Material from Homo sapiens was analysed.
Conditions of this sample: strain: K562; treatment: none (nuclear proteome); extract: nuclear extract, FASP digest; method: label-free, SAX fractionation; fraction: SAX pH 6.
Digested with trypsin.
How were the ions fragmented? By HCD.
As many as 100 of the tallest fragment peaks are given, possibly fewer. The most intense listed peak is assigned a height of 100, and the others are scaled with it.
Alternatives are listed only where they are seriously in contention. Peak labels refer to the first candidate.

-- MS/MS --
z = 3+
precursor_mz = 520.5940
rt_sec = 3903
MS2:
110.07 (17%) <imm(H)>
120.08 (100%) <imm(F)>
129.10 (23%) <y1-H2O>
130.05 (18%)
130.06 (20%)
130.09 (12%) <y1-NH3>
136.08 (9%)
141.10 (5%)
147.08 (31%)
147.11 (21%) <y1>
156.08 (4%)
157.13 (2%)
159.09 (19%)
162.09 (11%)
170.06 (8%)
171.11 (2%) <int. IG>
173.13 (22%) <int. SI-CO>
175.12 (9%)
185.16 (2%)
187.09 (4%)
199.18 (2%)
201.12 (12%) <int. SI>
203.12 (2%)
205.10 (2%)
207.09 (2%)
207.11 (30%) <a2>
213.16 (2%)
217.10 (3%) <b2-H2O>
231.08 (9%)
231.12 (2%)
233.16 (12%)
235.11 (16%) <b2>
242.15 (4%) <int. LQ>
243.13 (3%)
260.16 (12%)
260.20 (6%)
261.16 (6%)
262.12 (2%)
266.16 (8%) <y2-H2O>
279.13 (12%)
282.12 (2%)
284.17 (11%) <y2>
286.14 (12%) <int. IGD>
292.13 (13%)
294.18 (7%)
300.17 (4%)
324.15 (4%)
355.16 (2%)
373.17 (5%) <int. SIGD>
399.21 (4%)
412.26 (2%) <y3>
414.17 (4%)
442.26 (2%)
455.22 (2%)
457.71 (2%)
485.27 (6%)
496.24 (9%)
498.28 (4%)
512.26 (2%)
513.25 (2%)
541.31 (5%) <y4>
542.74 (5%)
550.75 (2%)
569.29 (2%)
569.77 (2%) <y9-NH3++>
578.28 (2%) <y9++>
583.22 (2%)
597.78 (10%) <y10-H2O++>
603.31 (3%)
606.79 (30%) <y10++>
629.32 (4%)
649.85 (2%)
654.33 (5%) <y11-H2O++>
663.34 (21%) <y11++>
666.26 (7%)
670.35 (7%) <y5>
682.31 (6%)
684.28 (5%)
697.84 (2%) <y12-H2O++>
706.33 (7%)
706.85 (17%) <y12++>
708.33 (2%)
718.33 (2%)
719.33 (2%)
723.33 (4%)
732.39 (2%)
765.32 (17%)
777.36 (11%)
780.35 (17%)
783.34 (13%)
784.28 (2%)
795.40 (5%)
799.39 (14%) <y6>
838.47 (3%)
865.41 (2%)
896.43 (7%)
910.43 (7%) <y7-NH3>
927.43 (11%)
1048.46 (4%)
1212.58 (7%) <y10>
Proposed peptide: FSIGDLQEEEKHK (99%)
Mods: none; Formula: C68H106N18O24; Precursor mass error: -1.6 ppm; Share of listed intensity explained: 50%; Backbone bonds with an ion: 10 of 12; Protein's organism: Homo sapiens; Order taken from the database: D5-Q7